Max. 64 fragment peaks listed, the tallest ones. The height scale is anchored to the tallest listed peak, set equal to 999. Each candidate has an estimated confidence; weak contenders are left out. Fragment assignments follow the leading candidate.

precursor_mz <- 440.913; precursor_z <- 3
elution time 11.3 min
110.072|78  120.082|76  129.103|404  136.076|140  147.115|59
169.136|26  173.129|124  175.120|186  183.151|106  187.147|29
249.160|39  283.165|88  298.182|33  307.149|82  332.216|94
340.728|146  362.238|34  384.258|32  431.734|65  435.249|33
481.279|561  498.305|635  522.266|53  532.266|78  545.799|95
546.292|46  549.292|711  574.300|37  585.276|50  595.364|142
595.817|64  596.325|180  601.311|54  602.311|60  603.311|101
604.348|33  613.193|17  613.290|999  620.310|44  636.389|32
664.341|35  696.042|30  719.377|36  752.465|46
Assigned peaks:
- 175.120: y1
- 613.290: y5
- 307.149: y5++
- 384.258: b4
- 498.305: b5
- 595.364: b6
- 298.182: b6++
- 549.292: y5-CH4SO
- 481.279: b5-NH3
- 110.072: H immonium
Best candidate: KLAANPIPGM(+15.99)HR (highly likely)
PTMs: oxidation on M10 | Calculated mass: 1319.7132 Da | Matched intensity: 57% | Protein match: Aspartate aminotransferase (SAMN02745219_03478, A0A1M6MMJ2) | Neutral mass: 1319.717 Da

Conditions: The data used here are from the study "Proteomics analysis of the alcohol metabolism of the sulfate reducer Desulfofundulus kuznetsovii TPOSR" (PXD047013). Sampled organism(s): Desulfofundulus sp. TPOSR. Conditions of this sample: strain: TPOSR (DSM 110707); genome: GCF_011393055.1; material: cells; treatment: lactate (20 mM) as electron donor; time: mid-exponential phase. Digestion was done with trypsin. MS instrument: Orbitrap Exploris 480 | fragmentation: HCD.